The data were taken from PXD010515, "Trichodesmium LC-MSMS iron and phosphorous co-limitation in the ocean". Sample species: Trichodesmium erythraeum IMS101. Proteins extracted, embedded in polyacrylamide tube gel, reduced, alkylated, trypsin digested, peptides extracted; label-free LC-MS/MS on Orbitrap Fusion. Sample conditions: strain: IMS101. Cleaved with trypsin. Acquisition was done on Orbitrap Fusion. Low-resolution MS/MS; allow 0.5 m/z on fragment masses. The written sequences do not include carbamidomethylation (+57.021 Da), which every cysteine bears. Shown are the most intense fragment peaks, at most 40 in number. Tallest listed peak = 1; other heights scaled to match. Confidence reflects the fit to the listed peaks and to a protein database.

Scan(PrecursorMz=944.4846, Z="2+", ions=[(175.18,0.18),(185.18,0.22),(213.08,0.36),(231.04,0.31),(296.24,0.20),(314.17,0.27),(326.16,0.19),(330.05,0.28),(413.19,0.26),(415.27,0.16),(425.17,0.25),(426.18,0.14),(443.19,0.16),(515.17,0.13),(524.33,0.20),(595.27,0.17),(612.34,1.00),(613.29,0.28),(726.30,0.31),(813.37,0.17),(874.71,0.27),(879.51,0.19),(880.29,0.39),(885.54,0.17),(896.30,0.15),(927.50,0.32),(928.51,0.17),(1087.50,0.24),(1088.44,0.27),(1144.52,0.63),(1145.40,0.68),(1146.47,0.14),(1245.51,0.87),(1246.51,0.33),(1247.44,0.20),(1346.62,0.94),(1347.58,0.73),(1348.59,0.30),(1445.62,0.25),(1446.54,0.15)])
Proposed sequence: VLTEVTTGCNSNPGGIIR
Estimated confidence: 0.99
PTMs: only the fixed ones
Calculated mass: 1886.9520 Da
Precursor mass error: +1.4 ppm
Bonds covered: 13 of 17
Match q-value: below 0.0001
Source protein: Serine phosphatase (Tery_5014, Q10UZ8)
Organism: Trichodesmium erythraeum
Residues whose order the peaks leave open: V1-L2, G14-I17
Peak assignments: 175.18 is y1; 185.18 is a2; 213.08 is b2; 296.24 is b3-H2O; 314.17 is b3; 415.27 is a4; 425.17 is b4-H2O; 443.19 is b4; 515.17 is y5; 524.33 is b5-H2O; 595.27 is y6-NH3; 612.34 is y6; 613.29 is y6 isotope; 726.30 is y7; 813.37 is y8; 927.50 is y9; 928.51 is y9 isotope; 1087.50 is y10; 1144.52 is y11; 1245.51 is y12; 1246.51 is y12 isotope; 1346.62 is y13; 1347.58 is y13 isotope; 1445.62 is y14; 1446.54 is y14 isotope